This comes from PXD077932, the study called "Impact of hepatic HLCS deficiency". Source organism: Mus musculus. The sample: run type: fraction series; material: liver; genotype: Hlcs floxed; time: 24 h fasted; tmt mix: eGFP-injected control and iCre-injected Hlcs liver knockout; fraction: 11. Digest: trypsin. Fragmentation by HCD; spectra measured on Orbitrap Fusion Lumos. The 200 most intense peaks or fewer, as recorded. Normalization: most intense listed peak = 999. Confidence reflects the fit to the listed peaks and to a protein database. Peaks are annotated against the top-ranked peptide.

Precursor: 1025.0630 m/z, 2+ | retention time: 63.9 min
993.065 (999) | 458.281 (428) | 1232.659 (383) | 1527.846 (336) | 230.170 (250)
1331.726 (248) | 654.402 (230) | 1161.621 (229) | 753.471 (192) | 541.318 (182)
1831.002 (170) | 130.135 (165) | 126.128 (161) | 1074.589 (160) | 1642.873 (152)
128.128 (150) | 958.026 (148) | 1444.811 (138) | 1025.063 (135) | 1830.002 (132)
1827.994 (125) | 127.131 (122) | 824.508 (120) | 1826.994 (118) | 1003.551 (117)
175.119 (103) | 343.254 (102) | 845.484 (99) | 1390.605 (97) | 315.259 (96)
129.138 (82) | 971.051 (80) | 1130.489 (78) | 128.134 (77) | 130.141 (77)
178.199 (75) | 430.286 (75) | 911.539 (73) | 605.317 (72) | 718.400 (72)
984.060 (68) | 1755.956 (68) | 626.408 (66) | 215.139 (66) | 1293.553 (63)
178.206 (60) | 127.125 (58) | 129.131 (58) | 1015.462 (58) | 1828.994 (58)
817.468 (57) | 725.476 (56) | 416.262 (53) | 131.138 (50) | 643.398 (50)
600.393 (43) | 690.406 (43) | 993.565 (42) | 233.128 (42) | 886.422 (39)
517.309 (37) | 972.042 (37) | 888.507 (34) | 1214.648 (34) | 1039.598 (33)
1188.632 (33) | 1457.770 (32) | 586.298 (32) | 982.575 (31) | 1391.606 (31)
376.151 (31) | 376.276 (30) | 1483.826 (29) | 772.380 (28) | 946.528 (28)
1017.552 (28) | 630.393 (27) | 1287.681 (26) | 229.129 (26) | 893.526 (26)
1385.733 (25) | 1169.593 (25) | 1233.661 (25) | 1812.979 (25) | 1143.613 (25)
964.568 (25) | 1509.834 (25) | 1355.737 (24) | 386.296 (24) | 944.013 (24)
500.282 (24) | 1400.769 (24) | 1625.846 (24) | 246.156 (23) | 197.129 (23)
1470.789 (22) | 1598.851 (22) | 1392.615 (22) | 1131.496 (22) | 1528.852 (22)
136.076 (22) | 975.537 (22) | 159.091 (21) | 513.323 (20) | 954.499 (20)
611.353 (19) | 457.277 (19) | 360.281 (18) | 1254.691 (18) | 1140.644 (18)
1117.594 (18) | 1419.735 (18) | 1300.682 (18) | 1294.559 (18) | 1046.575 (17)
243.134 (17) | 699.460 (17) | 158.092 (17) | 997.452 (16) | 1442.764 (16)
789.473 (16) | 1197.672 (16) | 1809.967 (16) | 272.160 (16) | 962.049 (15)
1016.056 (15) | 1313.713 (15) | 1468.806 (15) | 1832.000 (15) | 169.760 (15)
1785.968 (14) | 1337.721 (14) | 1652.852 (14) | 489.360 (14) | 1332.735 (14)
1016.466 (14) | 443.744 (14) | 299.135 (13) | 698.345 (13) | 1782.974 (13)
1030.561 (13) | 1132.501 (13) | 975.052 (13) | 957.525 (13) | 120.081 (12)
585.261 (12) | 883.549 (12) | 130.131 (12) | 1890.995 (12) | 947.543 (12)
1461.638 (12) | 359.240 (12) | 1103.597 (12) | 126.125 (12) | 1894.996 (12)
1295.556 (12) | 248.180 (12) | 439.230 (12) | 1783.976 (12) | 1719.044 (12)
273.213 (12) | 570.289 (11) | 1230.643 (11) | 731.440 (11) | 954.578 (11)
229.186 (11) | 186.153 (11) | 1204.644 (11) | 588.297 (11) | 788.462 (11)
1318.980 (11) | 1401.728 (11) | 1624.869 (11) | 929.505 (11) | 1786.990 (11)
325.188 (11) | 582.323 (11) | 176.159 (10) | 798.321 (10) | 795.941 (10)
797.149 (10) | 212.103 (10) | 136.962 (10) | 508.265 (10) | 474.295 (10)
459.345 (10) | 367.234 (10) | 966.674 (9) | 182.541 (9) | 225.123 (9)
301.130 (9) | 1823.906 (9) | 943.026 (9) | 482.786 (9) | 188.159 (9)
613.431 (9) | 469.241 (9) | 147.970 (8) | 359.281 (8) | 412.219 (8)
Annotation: 175.119 [y1 +R] | 246.156 [y2 +A] | 359.240 [y3 +I] | 416.262 [y4 +G] | 517.309 [y5 +T] | 630.393 [y6 +I] | 731.440 [y7 +T] | 788.462 [y8 +G] | 845.484 [y9 +G] | 946.528 [y10 +T] | 1003.551 [y11 +G] | 1074.589 [y12 +A] | 1161.621 [y13 +S] | 1232.659 [y14 +A] | 1331.726 [y15 +V] | 1444.811 [y16 +L] | 343.254 [b1 +[+229.1629]-L] | 458.281 [b2 +D] | 605.317 [b3 +M[+15.9949]] | 718.400 [b4 +L] | 817.468 [b5 +V] | 888.507 [b6 +A] | 975.537 [b7 +S] | 1046.575 [b8 +A] | 1103.597 [b9 +G] | 1204.644 [b10 +T] | 1419.735 [b13 +GGT] | 158.092 [y1-NH3] | 229.129 [y2-NH3] | 500.282 [y5-NH3] | 929.505 [y10-NH3] | 1143.613 [y13-H2O] | 1214.648 [y14-H2O] | 1313.713 [y15-H2O] | 1527.846 [y17-CH4SO] | 1642.873 [y18-CH4SO] | 541.318 [b3-CH4SO] | 654.402 [b4-CH4SO] | 753.471 [b5-CH4SO] | 824.508 [b6-CH4SO] | 911.539 [b7-CH4SO] | 957.525 [b7-H2O] | 982.575 [b8-CH4SO] | 1039.598 [b9-CH4SO] | 1140.644 [b10-CH4SO] | 1197.672 [b11-CH4SO] | 1254.691 [b12-CH4SO] | 1300.682 [b12-H2O] | 1355.737 [b13-CH4SO] | 1401.728 [b13-H2O] | 1785.968 [b17-H2O] | 315.259 [a1] | 430.286 [a2] | 690.406 [a4] | 789.473 [a5] | 947.543 [a7] | 993.065 [precursor-CH4SO²⁺] | 1016.056 [precursor-H2O²⁺] | 1025.063 [precursor²⁺] | 272.160 [GTI internal] | 376.151 [DM[+15.9949]L internal] | 230.170 [tag ion] | 126.125 [reporter] | 126.128 [reporter] | 127.125 [reporter] | 127.131 [reporter] | 128.128 [reporter] | 128.134 [reporter] | 129.131 [reporter] | 129.138 [reporter] | 130.131 [reporter] | 130.135 [reporter] | 130.141 [reporter] | 131.138 [reporter] | 993.565 [precursor-CH4SO²⁺+i] | 1233.661 [y14+i] | 1332.735 [y15+i] | 1528.852 [y17-CH4SO+i]
Putative peptide: [+229.1629]-LDM[+15.9949]LVASAGTGGTITGIAR - 0.99
Modifications: a TMT 6/10/11-plex tag on the N-terminus and oxidation on M3
Chemical formula: C84[13C]4H154N23[15N]O29S
Error: -1.2 ppm
Explained intensity: 67%
Bond coverage: 18 of 18
Protein: Cystathionine beta-synthase (Cbs, Q91WT9)
Protein positions: 245-263
Precursor neutral mass: 2048.111 Da